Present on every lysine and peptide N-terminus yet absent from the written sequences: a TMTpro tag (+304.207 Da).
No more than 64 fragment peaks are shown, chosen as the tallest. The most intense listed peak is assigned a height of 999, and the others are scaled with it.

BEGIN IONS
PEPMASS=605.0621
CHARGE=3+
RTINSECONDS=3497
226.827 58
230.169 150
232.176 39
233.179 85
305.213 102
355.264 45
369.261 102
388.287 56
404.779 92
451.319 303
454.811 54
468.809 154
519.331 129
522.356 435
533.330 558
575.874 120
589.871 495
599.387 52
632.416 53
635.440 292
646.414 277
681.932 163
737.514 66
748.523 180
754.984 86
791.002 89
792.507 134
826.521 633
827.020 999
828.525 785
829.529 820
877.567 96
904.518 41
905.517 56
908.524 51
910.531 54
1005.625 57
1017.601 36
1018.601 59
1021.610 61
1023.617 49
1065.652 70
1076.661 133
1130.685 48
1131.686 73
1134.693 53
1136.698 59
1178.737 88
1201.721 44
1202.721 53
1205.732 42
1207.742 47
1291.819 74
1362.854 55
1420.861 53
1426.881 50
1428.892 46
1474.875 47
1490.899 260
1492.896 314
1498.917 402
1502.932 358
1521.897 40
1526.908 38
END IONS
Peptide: KAQELLAK
Estimated confidence: high
Theoretical neutral mass: 1812.1655 Da; Precursor mass error: -0.5 ppm; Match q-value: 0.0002; Protein: ABC-type Dipeptide transport protein, periplasmic (dppA, Q6MQU9)
Annotated peaks: [(305.213, "intact tag"), (369.261, "b1(2+)"), (404.779, "b2(2+)"), (451.319, "y1"), (468.809, "b3(2+)"), (522.356, "y2"), (533.330, "b4(2+)"), (589.871, "b5(2+)"), (599.387, "p-NH3(3+)"), (635.440, "y3"), (646.414, "b6(2+)"), (681.932, "b7(2+)"), (737.514, "b1"), (748.523, "y4"), (877.567, "y5"), (1005.625, "y6"), (1065.652, "b4"), (1076.661, "y7"), (1178.737, "b5"), (1291.819, "b6"), (1362.854, "b7")]

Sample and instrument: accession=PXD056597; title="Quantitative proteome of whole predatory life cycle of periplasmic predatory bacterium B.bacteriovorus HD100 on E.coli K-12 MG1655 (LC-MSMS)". Origin (species): Bdellovibrio bacteriovorus HD100. The sample: strain: HD100 and K-12 MG1655; material: cell pellet; genotype: wild type; medium: Ca/HEPES buffer. Digestion of the proteins employed trypsin. Mass spectrometer used: Orbitrap Fusion Lumos.